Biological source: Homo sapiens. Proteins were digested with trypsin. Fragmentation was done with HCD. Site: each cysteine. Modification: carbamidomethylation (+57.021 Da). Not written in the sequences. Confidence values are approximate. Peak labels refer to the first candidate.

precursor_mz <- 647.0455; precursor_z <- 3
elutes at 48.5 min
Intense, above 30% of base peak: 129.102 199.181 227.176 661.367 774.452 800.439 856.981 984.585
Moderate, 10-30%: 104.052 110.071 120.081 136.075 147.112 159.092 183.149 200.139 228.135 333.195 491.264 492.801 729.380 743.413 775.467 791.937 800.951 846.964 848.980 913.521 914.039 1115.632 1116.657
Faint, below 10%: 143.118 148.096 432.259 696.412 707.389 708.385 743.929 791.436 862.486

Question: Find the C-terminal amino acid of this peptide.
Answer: Residue: lysine (K).

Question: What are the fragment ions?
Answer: 199.181: a2; 856.981: y16^2; 984.585: y9; 227.176: b2; 661.367: y6; 774.452: y7; 129.102: y1-H2O; 800.439: y15^2; 913.521: y17^2; 743.413: y14^2; 1115.632: y10; 491.264: y4; 159.092: imm W; 492.801: y9^2; 791.937: y15-NH3^2; 333.195: y2; 147.112: y1; 200.139: internal AK; 228.135: internal LN; 104.052: imm M; 791.436: y15-H2O^2; 696.412: b7

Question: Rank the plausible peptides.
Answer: LLLNNGAKMPILGLGTWK (confidence 99%)

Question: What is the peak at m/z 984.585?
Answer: m/z 984.585 represents y9, namely the last 9 residues (PILGLGTWK), charge 1+.

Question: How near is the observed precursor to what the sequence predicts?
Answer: Error in ppm: +1.1 (calculated m/z 647.0448).

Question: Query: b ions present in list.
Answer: b2 and b7.

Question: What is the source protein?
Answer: Aldo-keto reductase family 1 member B1 (AKR1B1, P15121), residues 5 to 22.